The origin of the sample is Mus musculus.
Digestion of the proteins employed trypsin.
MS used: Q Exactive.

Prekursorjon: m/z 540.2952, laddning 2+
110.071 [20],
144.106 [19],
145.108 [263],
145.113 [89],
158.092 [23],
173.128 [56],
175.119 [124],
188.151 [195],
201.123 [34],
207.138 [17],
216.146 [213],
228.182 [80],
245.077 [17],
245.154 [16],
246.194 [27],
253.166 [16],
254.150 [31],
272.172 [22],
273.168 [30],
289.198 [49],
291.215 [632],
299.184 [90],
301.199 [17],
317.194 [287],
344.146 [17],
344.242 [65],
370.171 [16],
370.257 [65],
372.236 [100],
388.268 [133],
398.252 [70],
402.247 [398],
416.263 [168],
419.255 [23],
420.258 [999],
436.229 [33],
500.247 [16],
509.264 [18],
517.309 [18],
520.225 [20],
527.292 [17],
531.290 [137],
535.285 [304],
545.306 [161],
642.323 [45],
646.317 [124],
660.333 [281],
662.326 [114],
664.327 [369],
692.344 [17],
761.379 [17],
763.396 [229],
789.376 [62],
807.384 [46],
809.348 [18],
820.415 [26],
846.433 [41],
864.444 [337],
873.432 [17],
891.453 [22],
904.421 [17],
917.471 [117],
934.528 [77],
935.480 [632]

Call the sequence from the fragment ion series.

From precursor m/z 540.2952 and charge 2+, the neutral mass comes to 1078.576 Da.

y-ion series, C-terminus onward, starting at 19.018 (water plus a proton):
y1 291.215: +272.197 = K(+144.10)
y2 420.258: +129.043 = E
y3 535.285: +115.027 = D
y4 664.327: +129.042 = E
y5 763.396: +99.069 = V
y6 864.444: +101.048 = T
From: last y ion; to: whole peptide (MH+); difference: 215.14 = A with the terminal +144.10

The b ions, taken from the N-terminus, build up from a proton (1.007):
b1 216.146: +215.139 = A with the terminal +144.10
b2 317.194: +101.048 = T
b3 416.263: +99.069 = V
b4 545.306: +129.043 = E
b5 660.333: +115.027 = D
b6 789.376: +129.043 = E
(MH+ - H2O) less the final b ion: 272.20 = K(+144.10)

The match is the peptide (itraq4)-ATVEDEK(itraq4). Its calculated mass is 1078.575 Da.

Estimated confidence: very strong, 99%
Assigned peaks:
ion	m/z
y1 +K(itraq4)	291.215
y2 +E	420.258
y3 +D	535.285
y4 +E	664.327
y5 +V	763.396
y6 +T	864.444
b1 +(itraq4)-A	216.146
b2 +T	317.194
b3 +V	416.263
b4 +E	545.306
b5 +D	660.333
b6 +E	789.376
y2-18	402.247
y4-18	646.317
y6-18	846.433
b2-18	299.184
b3-18	398.252
b4-18	527.292
b5-18	642.323
a1	188.151
a2	289.198
a3	388.268
a4	517.309
a6	761.379
precursor-18^2	531.290
int. TV-28	173.128
int. TV	201.123
int. ED	245.077
int. VED	344.146
cleaved tag	145.108